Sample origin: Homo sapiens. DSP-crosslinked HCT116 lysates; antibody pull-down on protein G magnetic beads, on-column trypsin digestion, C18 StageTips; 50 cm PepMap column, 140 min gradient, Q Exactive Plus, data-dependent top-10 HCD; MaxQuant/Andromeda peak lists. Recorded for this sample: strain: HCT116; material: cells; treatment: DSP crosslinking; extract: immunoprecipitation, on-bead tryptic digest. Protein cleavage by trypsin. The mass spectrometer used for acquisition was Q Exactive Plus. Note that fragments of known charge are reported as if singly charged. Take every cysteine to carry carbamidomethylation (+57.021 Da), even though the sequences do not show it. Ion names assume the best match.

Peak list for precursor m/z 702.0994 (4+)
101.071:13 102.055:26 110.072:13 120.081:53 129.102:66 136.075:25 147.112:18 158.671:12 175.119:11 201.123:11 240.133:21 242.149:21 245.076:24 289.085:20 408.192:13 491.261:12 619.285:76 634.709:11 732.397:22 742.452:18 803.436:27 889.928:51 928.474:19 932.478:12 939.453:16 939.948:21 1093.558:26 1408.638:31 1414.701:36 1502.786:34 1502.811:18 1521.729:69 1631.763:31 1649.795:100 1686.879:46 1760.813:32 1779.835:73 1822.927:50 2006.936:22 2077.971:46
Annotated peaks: y13 at 1649.80 | y5 at 619.29 | y12 at 1521.73 | y1-H2O at 129.10 | Imm-F at 120.08 | y14++ at 889.93 | y17 at 2077.97 | y14-H2O at 1760.81 | y13-H2O at 1631.76 | y11 at 1408.64 | a1 at 102.06 | Imm-Y at 136.08 | y16 at 2006.94 | b2-H2O at 240.13 | int. QL at 242.15 | y15++ M+1 at 939.95 | b8 at 928.47 | y1 at 147.11 | y15++ at 939.45 | y3 at 408.19 | Imm-Q at 101.07
Call: EKPYPIAEVEQLDRLEEFPNTCK
Est. probability: 0.90
Other possibilities: none
Calculated monoisotopic mass: 2804.3691 Da
Precursor error: -0.2 ppm
Explained intensity: 62%
Cleavages seen: 10 of 22
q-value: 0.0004
Measured neutral mass: 2804.368 Da